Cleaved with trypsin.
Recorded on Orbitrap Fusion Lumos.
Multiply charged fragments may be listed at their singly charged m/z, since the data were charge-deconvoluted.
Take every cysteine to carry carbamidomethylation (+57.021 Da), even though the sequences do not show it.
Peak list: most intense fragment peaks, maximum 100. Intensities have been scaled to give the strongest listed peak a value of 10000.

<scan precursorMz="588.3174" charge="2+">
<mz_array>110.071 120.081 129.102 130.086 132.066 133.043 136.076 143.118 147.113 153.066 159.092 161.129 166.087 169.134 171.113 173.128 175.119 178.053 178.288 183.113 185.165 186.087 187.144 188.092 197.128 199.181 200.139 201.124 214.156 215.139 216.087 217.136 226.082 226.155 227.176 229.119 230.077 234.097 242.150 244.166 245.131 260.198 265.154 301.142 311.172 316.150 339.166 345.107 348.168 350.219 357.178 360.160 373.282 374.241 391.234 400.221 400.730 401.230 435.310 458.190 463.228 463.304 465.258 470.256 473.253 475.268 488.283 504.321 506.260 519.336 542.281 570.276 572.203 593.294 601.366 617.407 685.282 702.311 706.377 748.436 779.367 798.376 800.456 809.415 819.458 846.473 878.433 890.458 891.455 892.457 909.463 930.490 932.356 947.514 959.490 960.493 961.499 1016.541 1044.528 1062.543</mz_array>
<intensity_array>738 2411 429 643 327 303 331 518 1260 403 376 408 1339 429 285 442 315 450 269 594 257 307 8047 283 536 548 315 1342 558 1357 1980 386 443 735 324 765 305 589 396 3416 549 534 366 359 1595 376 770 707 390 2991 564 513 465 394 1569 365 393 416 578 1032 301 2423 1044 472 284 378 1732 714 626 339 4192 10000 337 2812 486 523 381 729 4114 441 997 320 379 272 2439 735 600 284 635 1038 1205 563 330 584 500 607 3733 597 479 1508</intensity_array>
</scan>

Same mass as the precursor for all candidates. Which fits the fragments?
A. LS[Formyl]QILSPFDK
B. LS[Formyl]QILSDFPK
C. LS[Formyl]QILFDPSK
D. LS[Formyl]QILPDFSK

It's B: LS[Formyl]QILSDFPK. Count of matched b and y ions: 10 for A, 12 for B, 9 for C and 9 for D.

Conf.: very likely
Peak labels: y6 706.377, y2 244.166, y5 593.294, y7 819.458, imm. F 120.081, y3 391.234, y9 1062.543, a2 201.124, y1 147.113, y8-H2O^2 465.258, b3-H2O 339.166, b2 229.119, y2-H2O 226.155, y1-NH3 130.086, y4 506.260, y8 947.514, b3 357.178, y8-NH3 930.490, y9-H2O 1044.528, b4 470.256, y1-H2O 129.102, y7-H2O^2 401.230, int(LSD) 316.150